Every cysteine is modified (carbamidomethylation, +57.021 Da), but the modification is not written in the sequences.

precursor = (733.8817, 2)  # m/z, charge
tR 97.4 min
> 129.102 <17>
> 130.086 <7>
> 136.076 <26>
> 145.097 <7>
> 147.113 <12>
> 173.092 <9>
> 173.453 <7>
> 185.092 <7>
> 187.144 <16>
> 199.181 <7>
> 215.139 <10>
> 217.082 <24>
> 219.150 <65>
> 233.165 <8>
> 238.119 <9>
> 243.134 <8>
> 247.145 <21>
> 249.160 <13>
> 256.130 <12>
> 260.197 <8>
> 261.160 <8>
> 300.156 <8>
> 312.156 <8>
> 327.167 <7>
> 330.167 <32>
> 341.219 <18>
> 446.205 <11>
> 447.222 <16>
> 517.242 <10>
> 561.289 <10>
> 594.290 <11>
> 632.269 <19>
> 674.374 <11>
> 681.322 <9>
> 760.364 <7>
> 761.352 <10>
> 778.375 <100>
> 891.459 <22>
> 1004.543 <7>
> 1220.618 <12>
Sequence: FVSELLPSFNADK
How sure: 99%
Modified residues: none
Calculated mass: 1465.7453 Da
Bond coverage: 8 of 12
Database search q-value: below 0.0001
Taxon: Fusobacterium nucleatum
Precursor neutral mass: 1465.749 Da
Stretches of unproven order: F1-V2, S3-E4, N10-D12
Fragment annotation: {"147.11": "y1", "447.22": "y4", "594.29": "y5", "681.32": "y6", "778.38": "y7", "891.46": "y8", "1004.54": "y9", "1220.62": "y11", "247.15": "b2", "129.10": "y1-H2O", "130.09": "y1-NH3", "760.36": "y7-H2O", "761.35": "y7-NH3", "219.15": "a2", "185.09": "internal-PS", "215.14": "internal-EL-CO", "217.08": "internal-SE", "243.13": "internal-EL", "312.16": "internal-SEL-H2O", "330.17": "internal-SEL", "446.21": "internal-PSFN", "517.24": "internal-PSFNA", "632.27": "internal-PSFNAD"}

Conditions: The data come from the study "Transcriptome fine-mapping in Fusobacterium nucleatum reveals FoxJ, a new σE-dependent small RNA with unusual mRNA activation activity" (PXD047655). The sample material stems from Fusobacterium nucleatum subsp. nucleatum ATCC 23726. The protease here was trypsin. The instrument was Orbitrap Fusion, and the fragmentation method was HCD.